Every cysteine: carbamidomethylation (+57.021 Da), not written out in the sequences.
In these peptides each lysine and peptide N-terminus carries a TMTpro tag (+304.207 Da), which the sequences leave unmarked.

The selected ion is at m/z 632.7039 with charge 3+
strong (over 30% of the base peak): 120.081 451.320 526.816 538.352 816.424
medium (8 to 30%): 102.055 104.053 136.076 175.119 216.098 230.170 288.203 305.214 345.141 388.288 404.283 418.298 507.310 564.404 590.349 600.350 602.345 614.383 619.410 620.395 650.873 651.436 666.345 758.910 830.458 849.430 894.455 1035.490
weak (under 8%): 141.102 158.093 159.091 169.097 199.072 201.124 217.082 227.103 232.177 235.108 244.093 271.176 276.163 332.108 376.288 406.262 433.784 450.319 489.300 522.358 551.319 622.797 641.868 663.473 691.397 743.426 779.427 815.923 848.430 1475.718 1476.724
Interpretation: LGDSGDADVVVLK (very strong)
PTMs: only the fixed ones
Elemental formula: C71[13C]14H144N16[15N]4O27
Precursor error: +2.0 ppm
Share of listed intensity explained: 20%
Observed mass: 1895.090 Da
Order not fixed by the main ion series: G2-D3, S4-D6, A7-D8
What each peak is: tag ion 305.214 | b1 418.298 | y1 451.320 | y2 564.404 | b3 590.349 | y3 663.473 | b6 849.430 | b8 1035.490
Apparently also in the isolation window: VM(+15.99)DIDFNEYK, 3+, precursor 633.33. Ions: b2 551.319 | y2 614.383 | b3 666.345 | y3 743.426 | b4 779.427 | b5 894.455

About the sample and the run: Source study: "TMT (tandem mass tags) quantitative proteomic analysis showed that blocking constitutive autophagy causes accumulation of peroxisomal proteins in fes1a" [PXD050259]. The analysed material came from Arabidopsis thaliana. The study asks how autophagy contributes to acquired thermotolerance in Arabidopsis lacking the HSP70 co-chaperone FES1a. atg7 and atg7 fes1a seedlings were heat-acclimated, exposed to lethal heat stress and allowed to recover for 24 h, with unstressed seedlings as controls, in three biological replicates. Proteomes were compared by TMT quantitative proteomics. The proteins were cleaved with trypsin. Measured on Q Exactive HF (HCD).